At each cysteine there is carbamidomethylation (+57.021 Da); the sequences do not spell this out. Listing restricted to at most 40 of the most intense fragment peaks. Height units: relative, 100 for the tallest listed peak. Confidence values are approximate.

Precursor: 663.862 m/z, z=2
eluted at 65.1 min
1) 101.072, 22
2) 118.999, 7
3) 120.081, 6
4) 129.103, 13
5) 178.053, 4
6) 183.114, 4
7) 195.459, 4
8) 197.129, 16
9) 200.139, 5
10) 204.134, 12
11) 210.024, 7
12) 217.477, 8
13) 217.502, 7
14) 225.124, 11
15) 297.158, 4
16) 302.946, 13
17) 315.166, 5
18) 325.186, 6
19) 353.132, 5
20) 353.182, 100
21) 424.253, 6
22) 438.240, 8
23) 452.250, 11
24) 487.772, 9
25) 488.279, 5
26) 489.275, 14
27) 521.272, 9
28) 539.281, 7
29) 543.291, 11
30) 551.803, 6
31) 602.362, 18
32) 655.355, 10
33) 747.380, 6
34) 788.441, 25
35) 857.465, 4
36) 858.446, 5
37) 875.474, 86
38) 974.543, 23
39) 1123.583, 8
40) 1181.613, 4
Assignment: [-17.0265]-QIQVSWLREGK
ID confidence: secure
Modified residues: cyclisation to pyroglutamate on the N-terminus | Molecular formula: C60H95N17O17 | Share of listed intensity explained: 82% | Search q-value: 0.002 | From protein: Immunoglobulin heavy constant mu (IGHM, P01871) | Location: 143-153 | Order taken from the database: Q1-I2, R8-E9, G10-K11
Peaks accounted for: imm Q = 101.072; y1-H2O = 129.103; a2 = 197.129; y2 = 204.134; b2 = 225.124; y3-H2O = 315.166; a3 = 325.186; b3 = 353.182; a4 = 424.253; y7++ = 438.240; b4 = 452.250; y8++ = 487.772; y4 = 489.275; b5-H2O = 521.272; b5 = 539.281; y9-NH3++ = 543.291; y9++ = 551.803; y5 = 602.362; y6 = 788.441; y7-H2O = 857.465; y7-NH3 = 858.446; y7 = 875.474; y8 = 974.543; b9 = 1123.583

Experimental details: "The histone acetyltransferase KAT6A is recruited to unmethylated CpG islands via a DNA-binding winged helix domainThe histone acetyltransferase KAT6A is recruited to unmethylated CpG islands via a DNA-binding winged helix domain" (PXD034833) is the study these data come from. The sample comes from Homo sapiens. Sample conditions: strain: HEK293; material: cells; extract: FLAG immunoprecipitation. Protein digestion was performed with trypsin. The instrument in this experiment was Q Exactive HF; ions were fragmented by HCD.